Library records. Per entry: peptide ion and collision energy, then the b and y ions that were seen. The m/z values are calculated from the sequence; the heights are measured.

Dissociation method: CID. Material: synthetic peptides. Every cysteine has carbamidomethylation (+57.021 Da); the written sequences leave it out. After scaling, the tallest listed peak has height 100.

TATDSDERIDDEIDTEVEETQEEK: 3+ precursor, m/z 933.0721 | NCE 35
274.1397	1	b3
276.1554	2	y2
382.1771	1	y6(2+)
389.1667	4	b4
405.1980	9	y3
438.6883	3	b8(2+)
446.6984	1	y7(2+)
476.1987	3	b5
495.2303	2	b9(2+)
496.2326	3	y8(2+)
533.2566	19	y4
552.7438	4	b10(2+)
560.7538	2	y9(2+)
591.2256	5	b6
610.2573	3	b11(2+)
611.2777	7	y10(2+)
634.3043	36	y5
668.7912	10	y11(2+)
674.7786	32	b12(2+)
720.2682	5	b7
725.3332	8	y12(2+)
731.3206	18	b13(2+)
763.3469	52	y6
788.8341	35	b14(2+)
789.8545	12	y13(2+)
839.3579	33	b15(2+)
847.3680	19	y14(2+)
876.3694	23	b8
892.3894	100	y7
903.8792	85	b16(2+)
904.8815	44	y15(2+)
953.4135	37	b17(2+)
961.4235	12	y16(2+)
989.4534	11	b9
991.4578	84	y8
1017.9348	48	b18(2+)
1039.4740	8	y17(2+)
1082.4561	53	b19(2+)
1104.4803	20	b10
1120.5005	22	y9
1132.9799	36	b20(2+)
1161.5088	8	y19(2+)
1197.0092	47	b21(2+)
1205.0248	8	y20(2+)
1219.5073	9	b11
1221.5481	23	y10
1261.5304	24	b22(2+)
1262.5383	15	y21(2+)
1313.0621	18	y22(2+)
1326.0518	51	b23(2+)
1336.5751	27	y11
1348.5499	15	b12
1449.6592	2	y12
1461.6340	16	b13
1576.6609	6	b14
1578.7017	2	y13
1677.7086	1	b15
1806.7512	1	b16

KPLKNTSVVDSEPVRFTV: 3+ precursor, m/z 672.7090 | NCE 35
219.1339	1	y2
226.1550	3	b2
339.2391	2	b3
359.7159	17	y6(2+)
366.2024	3	y3
385.2320	1	b7(2+)
434.7662	6	b8(2+)
467.3340	4	b4
484.3004	19	b9(2+)
522.3035	8	y4
525.2667	3	y9(2+)
541.8138	18	b10(2+)
574.8010	27	y10(2+)
581.3770	2	b5
585.3299	12	b11(2+)
621.3719	7	y5
624.3351	5	y11(2+)
649.8512	54	b12(2+)
682.4246	1	b6
698.3776	5	b13(2+)
718.4246	100	y6
747.9117	8	b14(2+)
769.4567	3	b7
775.3965	2	y14(2+)
825.9623	13	b15(2+)
839.4440	3	y15(2+)
847.4672	8	y7
868.5251	7	b8
895.9860	2	y16(2+)
899.4965	15	b16(2+)
934.4993	13	y8
944.5124	13	y17(2+)
950.0204	10	b17(2+)
967.5935	5	b9
1049.5262	14	y9
1082.6205	3	b10
1148.5946	3	y10
1298.6951	4	b12

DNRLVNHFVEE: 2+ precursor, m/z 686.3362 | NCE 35
277.1030	3	y2
330.6530	1	y5(2+)
376.1714	6	y3
386.1783	3	b3
387.6745	1	y6(2+)
425.2199	24	b7(2+)
493.7507	3	y8(2+)
499.2623	90	b4
523.2399	6	y4
548.2883	78	b9(2+)
571.8013	7	y9(2+)
598.3307	24	b5
612.8096	100	b10(2+)
628.8228	70	y10(2+)
660.2988	11	y5
712.3737	19	b6
774.3417	13	y6
849.4326	35	b7
873.4101	2	y7
986.4942	2	y8
996.5010	20	b8
1095.5695	12	b9

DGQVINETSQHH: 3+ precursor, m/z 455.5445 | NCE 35
156.0768	17	y1
173.0557	5	b2
254.6168	2	y4(2+)
301.1143	12	b3
305.1406	2	y5(2+)
369.6619	5	y6(2+)
400.1827	12	b4
421.1942	6	y3
426.6834	41	y7(2+)
483.2254	57	y8(2+)
508.2263	7	y4
513.2667	7	b5
532.7596	100	y9(2+)
596.7889	36	y10(2+)
605.2784	12	b11(2+)
609.2739	5	y5
625.2996	6	y11(2+)
627.3097	9	b6
756.3522	3	b7

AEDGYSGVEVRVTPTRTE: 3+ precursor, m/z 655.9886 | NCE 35
201.0870	3	b2
316.1139	2	b3
480.2671	3	y8(2+)
529.8013	6	y9(2+)
536.1987	5	b5
582.2700	4	b11(2+)
594.3226	7	y10(2+)
603.3097	11	y5
623.2308	4	b6
631.8042	4	b12(2+)
643.8568	6	y11(2+)
672.3675	19	y12(2+)
682.3281	5	b13(2+)
704.3574	3	y6
715.8835	54	y13(2+)
730.8544	1	b14(2+)
779.3206	2	b8
797.4152	14	y14(2+)
803.4258	2	y7
825.9259	33	y15(2+)
883.4394	100	y16(2+)
908.3632	1	b9
909.9527	2	b17(2+)
947.9607	2	y17(2+)

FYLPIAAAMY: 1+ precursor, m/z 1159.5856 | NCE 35
424.2231	6	b3
521.2758	5	b4
526.2330	2	y5
634.3599	7	b5
705.3970	12	b6
736.3698	37	y7
776.4341	21	b7
847.4713	54	b8
849.4539	14	y8
978.5117	100	b9

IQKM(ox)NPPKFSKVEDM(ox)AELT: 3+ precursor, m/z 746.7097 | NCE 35
242.1499	1	b2
477.2655	1	b8(2+)
631.3232	2	b5
658.3632	3	b11(2+)
695.2916	3	y6
707.3502	100	y12(2+)
728.3760	3	b6
772.4187	5	b13(2+)
804.4029	2	y14(2+)
829.9322	9	b14(2+)
903.4499	3	b15(2+)
934.9421	3	y16(2+)
938.9684	9	b16(2+)
998.9896	10	y17(2+)
1003.4897	37	b17(2+)
1060.0317	21	b18(2+)

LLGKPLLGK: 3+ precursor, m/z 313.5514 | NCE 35
227.1754	15	b2
264.1812	1	y5(2+)
356.7394	100	y7(2+)
413.2815	28	y8(2+)
527.3552	8	y5

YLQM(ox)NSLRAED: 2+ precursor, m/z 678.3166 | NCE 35
277.1547	2	b2
334.1245	2	y3
405.2133	3	b3
490.2256	11	y4
511.7580	8	b8(2+)
540.2429	20	y9(2+)
547.2766	17	b9(2+)
552.2487	2	b4
596.7850	3	y10(2+)
603.3097	12	y5
611.7979	100	b10(2+)
666.2916	2	b5
690.3417	5	y6
804.3846	6	y7
866.4077	4	b7
951.4200	10	y8
1022.5088	10	b8
1079.4786	5	y9
1093.5459	7	b9